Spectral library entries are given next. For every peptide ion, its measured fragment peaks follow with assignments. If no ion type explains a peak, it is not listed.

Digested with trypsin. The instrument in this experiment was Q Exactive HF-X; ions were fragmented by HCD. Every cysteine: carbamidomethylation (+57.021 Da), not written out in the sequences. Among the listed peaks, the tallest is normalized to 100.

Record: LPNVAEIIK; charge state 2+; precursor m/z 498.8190
<peaks>
<peak mz="129.104" i="23"/> "y1-H2O"
<peak mz="130.088" i="11"/> "y1-NH3"
<peak mz="147.115" i="23"/> "y1"
<peak mz="183.152" i="27"/> "a2"
<peak mz="211.147" i="17"/> "b2"
<peak mz="243.157" i="12"/> "y4-NH3++"
<peak mz="260.200" i="11"/> "y2"
<peak mz="433.760" i="11"/> "y8-NH3++"
<peak mz="442.272" i="100"/> "y8++"
<peak mz="573.369" i="17"/> "y5"
<peak mz="624.343" i="8"/> "b6"
<peak mz="786.483" i="30"/> "y7"
<peak mz="883.543" i="33"/> "y8"
</peaks>
Est. probability: 0.90

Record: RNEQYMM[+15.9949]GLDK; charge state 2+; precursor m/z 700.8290
<peaks>
<peak mz="129.104" i="18"/> "y1-H2O"
<peak mz="130.088" i="9"/> "y1-NH3"
<peak mz="147.115" i="23"/> "y1"
<peak mz="262.143" i="15"/> "y2"
<peak mz="400.199" i="59"/> "b3"
<peak mz="432.251" i="6"/> "y4"
<peak mz="528.256" i="3"/> "b4"
<peak mz="663.332" i="4"/> "a5"
<peak mz="668.828" i="100"/> "prec-CH4SO++"
<peak mz="691.324" i="6"/> "b5"
<peak mz="822.368" i="8"/> "b6"
<peak mz="1026.420" i="5"/> "b8"
<peak mz="1139.520" i="5"/> "b9"
<peak mz="1190.541" i="7"/> "b10-CH4SO"
</peaks>
Est. probability: 0.95